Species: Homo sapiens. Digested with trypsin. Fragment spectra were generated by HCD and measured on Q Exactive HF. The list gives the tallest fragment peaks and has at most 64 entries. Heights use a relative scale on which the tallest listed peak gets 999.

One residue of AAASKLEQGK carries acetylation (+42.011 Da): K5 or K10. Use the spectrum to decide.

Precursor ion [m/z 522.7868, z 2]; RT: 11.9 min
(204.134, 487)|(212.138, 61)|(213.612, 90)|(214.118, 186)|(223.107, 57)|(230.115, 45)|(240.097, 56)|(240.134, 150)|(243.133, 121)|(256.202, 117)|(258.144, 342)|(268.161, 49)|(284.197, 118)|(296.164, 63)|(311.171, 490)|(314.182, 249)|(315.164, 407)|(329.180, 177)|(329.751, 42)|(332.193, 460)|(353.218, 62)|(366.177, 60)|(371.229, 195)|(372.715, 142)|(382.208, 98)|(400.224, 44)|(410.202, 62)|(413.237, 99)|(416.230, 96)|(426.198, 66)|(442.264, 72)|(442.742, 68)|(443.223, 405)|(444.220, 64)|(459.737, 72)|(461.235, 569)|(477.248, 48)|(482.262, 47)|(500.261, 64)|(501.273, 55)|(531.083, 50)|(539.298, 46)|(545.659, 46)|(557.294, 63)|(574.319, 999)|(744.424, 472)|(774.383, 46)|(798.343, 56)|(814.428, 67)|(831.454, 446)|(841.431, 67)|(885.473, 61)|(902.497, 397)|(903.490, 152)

The modified site is K5, giving AAASK(ac)LEQGK. Checked against y(2) at 204.134, y(4) at 461.235 and y(5) at 574.319: K5 fits, no fit for K10.

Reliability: firm
Peak labels: 204.134 y(2); 332.193 y(3); 461.235 y(4); 574.319 y(5); 744.424 y(6); 372.715 y(6)++; 831.454 y(7); 416.230 y(7)++; 902.497 y(8); 214.118 b(3); 841.431 b(8); 314.182 y(3)-H2O; 315.164 y(3)-NH3; 443.223 y(4)-H2O; 557.294 y(5)-NH3; 814.428 y(7)-NH3; 885.473 y(8)-NH3; 442.742 y(8)-H2O++; 230.115 internal AAS; 240.134 internal SK(ac)-H2O; 243.133 internal LE; 256.202 internal K(ac)L-CO; 258.144 internal SK(ac); 284.197 internal K(ac)L; 311.171 internal ASK(ac)-H2O; 329.180 internal ASK(ac); 353.218 internal SK(ac)L-H2O; 371.229 internal SK(ac)L; 413.237 internal K(ac)LE; 442.264 internal ASK(ac)L